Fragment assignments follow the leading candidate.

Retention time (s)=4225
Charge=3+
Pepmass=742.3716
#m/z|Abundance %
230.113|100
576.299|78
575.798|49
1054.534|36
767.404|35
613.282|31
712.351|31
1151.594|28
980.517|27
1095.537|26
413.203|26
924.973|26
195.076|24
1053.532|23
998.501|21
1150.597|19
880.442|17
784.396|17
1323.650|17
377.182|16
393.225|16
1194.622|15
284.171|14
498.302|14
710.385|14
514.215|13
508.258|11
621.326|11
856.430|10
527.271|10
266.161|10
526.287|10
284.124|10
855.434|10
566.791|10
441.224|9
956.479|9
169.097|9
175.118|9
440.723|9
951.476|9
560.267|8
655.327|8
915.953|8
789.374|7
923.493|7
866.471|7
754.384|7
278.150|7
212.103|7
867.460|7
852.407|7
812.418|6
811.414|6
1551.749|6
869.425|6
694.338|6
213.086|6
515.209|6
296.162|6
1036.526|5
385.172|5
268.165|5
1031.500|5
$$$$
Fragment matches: 284.171 y2; 498.302 y4; 710.385 y6; 767.404 y7; 866.471 y8; 923.493 y9; 980.517 y10; 1095.537 y11; 1194.622 y12; 1323.650 y13; 1551.749 y15; 924.973 y18++; 998.501 y19++; 230.113 b2; 377.182 b3; 789.374 b7; 1031.500 b9; 266.161 y2-H2O; 915.953 y18-H2O++; 1053.532 y20-H2O++; 212.103 b2-H2O; 213.086 b2-NH3; 413.203 int. PSLD; 526.287 int. PSLDI; 655.327 int. PSLDIE
Peptide call: TQFPSLDIEVDGGVGPDTIHK (99%)
Mods: none; Molecular formula: C98H153N25O34; Explained intensity: 44%; Backbone bonds with an ion: 14 of 20; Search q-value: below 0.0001; Species: Bos taurus; Precursor neutral mass: 2224.093 Da; Order not fixed by the main ion series: T1-Q2, P4-L6, P16-D17, T18-I19, H20-K21

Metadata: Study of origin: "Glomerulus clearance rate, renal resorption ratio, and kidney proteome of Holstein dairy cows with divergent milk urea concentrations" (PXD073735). Sample: Bos taurus. Sample details: strain: German Holstein; material: kidney cortex and medulla; medium: total mixed ration, 15% crude protein. Proteins were proteolysed with trypsin. Measured on Q Exactive HF.